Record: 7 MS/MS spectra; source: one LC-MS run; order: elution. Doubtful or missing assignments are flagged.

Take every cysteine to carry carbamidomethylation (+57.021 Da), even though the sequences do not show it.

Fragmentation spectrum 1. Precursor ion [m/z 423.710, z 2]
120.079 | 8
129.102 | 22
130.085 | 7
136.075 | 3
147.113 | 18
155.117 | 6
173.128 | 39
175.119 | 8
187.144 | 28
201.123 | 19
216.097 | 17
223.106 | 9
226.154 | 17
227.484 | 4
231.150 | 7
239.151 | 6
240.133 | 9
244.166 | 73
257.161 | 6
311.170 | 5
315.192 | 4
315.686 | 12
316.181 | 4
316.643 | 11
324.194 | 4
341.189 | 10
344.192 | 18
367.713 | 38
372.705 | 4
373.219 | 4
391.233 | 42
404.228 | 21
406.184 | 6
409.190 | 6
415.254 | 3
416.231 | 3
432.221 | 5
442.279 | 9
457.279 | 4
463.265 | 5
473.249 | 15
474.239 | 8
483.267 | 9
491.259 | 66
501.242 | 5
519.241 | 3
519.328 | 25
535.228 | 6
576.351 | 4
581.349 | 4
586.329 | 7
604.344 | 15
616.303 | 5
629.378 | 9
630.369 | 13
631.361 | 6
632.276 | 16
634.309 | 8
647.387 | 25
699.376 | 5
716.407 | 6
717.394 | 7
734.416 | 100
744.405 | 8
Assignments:
* 175.119 = y1 +R
* 406.184 = y3 +AC
* 535.228 = y4 +E
* 632.276 = y5 +P
* 316.643 = y5++
* 187.144 = a2
First choice: TIPEACR 0.55
Precursor neutral mass: 845.405 Da
Likely co-fragmented peptide: LSQKFPK [z=2] - y1 147.113, b2 201.123, y2 244.166, y3 391.233, y4 519.328, b5 604.344, y5 647.387, y6 734.416

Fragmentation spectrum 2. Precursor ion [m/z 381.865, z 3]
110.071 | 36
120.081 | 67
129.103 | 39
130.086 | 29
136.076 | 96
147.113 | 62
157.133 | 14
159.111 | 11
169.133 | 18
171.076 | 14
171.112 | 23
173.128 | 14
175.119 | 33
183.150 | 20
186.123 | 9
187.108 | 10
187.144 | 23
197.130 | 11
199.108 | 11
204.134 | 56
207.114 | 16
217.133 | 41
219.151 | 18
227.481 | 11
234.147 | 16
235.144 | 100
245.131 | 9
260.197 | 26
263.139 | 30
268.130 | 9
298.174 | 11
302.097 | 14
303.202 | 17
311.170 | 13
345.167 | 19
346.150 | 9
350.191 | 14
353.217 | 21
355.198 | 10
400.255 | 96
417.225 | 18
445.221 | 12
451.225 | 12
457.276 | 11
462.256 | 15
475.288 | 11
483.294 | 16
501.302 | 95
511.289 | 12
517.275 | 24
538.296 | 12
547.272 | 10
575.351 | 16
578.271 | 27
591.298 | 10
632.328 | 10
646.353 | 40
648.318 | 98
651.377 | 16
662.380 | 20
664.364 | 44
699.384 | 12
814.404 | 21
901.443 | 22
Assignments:
* 147.113 = y1 +K
* 204.134 = y2 +G
* 303.202 = y3 +V
* 814.404 = y8
* 901.443 = y9 +S
* 451.225 = y9++
* 129.103 = y1-H2O
* 130.086 = y1-NH3
* 186.123 = y2-H2O
* 187.108 = y2-NH3
* 110.071 = H immonium
First choice: KNSADTHSVGK 0.65
Precursor neutral mass: 1142.573 Da

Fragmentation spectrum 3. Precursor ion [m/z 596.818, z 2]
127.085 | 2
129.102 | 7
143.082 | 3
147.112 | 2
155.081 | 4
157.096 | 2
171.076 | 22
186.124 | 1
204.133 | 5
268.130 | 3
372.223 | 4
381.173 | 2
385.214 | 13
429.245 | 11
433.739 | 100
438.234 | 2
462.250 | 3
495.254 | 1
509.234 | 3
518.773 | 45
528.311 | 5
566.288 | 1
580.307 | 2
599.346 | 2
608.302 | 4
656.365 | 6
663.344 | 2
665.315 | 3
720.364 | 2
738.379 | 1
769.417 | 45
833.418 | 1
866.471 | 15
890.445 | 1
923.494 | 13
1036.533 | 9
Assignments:
* 147.112 = y1 +K
* 204.133 = y2 +G
* 372.223 = y4 +PA
* 1036.533 = y11
* 518.773 = y11++
* 157.096 = b2 +VG
* 129.102 = a2
* 186.124 = a3
* 509.234 = internal PQDPA
First choice: VGGLGPPQDPAGK 0.35
Precursor neutral mass: 1191.621 Da

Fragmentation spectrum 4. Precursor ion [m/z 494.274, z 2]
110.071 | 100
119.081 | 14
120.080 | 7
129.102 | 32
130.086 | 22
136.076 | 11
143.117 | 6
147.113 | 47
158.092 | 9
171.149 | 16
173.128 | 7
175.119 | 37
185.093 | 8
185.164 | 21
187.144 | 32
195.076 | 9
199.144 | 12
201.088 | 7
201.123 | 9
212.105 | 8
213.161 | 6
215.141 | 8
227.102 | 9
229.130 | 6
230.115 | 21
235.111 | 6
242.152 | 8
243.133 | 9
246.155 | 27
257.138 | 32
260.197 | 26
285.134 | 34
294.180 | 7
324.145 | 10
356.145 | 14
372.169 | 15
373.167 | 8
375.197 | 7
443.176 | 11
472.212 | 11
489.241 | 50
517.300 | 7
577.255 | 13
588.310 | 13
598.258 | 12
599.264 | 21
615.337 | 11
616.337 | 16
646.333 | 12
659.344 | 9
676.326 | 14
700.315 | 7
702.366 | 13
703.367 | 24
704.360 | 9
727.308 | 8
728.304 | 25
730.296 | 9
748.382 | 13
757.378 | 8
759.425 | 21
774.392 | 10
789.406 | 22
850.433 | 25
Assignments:
* 175.119 = y1 +R
* 577.255 = y5
* 676.326 = y6 +V
* 789.406 = y7 +L
* 199.144 = b2 +VV
* 158.092 = y1-NH3
* 171.149 = a2
First choice: VVLVEGSER 0.75
Precursor neutral mass: 986.533 Da

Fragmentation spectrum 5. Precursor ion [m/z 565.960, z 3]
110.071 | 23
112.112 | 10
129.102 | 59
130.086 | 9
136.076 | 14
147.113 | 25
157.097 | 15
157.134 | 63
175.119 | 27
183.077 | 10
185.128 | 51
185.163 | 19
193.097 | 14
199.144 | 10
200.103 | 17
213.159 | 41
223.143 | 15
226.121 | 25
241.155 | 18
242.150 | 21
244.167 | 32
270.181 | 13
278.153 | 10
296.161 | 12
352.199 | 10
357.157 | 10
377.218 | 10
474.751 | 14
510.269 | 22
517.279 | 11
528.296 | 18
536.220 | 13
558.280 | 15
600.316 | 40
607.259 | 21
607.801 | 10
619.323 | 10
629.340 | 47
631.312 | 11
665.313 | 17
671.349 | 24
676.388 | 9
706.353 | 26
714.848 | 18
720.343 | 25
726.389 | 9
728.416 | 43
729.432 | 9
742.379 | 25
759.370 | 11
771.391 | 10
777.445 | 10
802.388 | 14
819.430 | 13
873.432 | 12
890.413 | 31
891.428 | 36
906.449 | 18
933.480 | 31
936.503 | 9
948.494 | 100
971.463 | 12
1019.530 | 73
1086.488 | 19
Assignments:
* 147.113 = y1 +K
* 244.167 = y2 +P
* 948.494 = y7
* 474.751 = y7++
* 607.801 = y9++ +HE
* 665.313 = y10++ +D
* 213.159 = b2 +VL
* 619.323 = b6
* 129.102 = y1-H2O
* 130.086 = y1-NH3
* 671.349 = y5-NH3
* 185.163 = a2
* 110.071 = H immonium
* 136.076 = Y immonium
First choice: VLPGDHEYPKCRPK 0.80
Precursor neutral mass: 1694.858 Da

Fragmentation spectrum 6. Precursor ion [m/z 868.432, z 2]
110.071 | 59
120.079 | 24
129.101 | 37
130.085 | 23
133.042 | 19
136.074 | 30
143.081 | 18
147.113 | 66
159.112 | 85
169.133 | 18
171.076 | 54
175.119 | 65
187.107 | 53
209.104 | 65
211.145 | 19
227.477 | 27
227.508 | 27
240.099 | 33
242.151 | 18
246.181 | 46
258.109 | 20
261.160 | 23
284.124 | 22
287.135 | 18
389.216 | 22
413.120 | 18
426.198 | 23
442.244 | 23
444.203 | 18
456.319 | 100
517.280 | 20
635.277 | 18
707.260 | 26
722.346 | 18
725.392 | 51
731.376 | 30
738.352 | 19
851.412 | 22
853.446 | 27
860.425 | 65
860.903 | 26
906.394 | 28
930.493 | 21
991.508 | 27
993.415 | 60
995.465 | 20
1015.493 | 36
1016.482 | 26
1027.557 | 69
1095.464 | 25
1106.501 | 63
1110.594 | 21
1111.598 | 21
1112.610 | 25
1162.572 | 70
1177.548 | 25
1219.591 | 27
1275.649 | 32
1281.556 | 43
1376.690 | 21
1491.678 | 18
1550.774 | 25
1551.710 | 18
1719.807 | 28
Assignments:
* 175.119 = y1 +R
* 635.277 = y4 +YCH
* 906.394 = y7 +GVD
* 993.415 = y8 +S
* 1106.501 = y9 +L
* 1219.591 = y10 +I
* 738.352 = y12++ +QQ
* 261.160 = b2 +LF
* 389.216 = b3 +Q
* 517.280 = b4 +Q
* 110.071 = H immonium
* 120.079 = F immonium
* 133.042 = C(cam) immonium
* 136.074 = Y immonium
First choice: LFQQILSGVDYCHR 0.98
Calculated mass: 1734.8512 Da
From protein: 5'-AMP-activated protein kinase catalytic subunit alpha-1 (PRKAA1, A0AAA9T3X0)
Organism: Bos taurus
Precursor neutral mass: 1734.849 Da
Order taken from the database: L1-F2, G8-D10, Y11-H13

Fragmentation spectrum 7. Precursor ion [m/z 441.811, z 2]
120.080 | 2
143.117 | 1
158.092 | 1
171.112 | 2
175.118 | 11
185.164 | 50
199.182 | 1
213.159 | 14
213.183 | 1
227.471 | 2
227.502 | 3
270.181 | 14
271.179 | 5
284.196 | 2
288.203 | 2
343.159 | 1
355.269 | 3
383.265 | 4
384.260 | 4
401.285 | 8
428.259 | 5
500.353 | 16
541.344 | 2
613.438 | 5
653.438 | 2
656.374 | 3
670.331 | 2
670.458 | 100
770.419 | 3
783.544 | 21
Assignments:
* 175.118 = y1 +R
* 288.203 = y2 +L
* 401.285 = y3 +L
* 500.353 = y4 +V
* 613.438 = y5 +L
* 670.458 = y6 +G
* 783.544 = y7 +L
* 213.159 = b2 +VL
* 270.181 = b3 +G
* 383.265 = b4 +L
* 158.092 = y1-NH3
* 271.179 = y2-NH3
* 384.260 = y3-NH3
* 653.438 = y6-NH3
* 185.164 = a2
* 355.269 = a4
* 143.117 = internal LG-CO
* 171.112 = internal LG
* 284.196 = internal LGL
First choice: VLGLVLLR 0.99
Calculated mass: 881.6062 Da
Precursor neutral mass: 881.607 Da
Order taken from the database: none

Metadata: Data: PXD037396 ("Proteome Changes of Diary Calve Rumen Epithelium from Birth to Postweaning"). The sample was obtained from Bos taurus. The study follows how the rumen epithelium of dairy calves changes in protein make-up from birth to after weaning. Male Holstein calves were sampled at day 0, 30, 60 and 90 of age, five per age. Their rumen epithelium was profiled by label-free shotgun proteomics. Conditions of this sample: strain: Holstein; material: rumen epithelium. Proteolytic enzyme: trypsin. MS/MS on Q Exactive HF, fragmentation by HCD.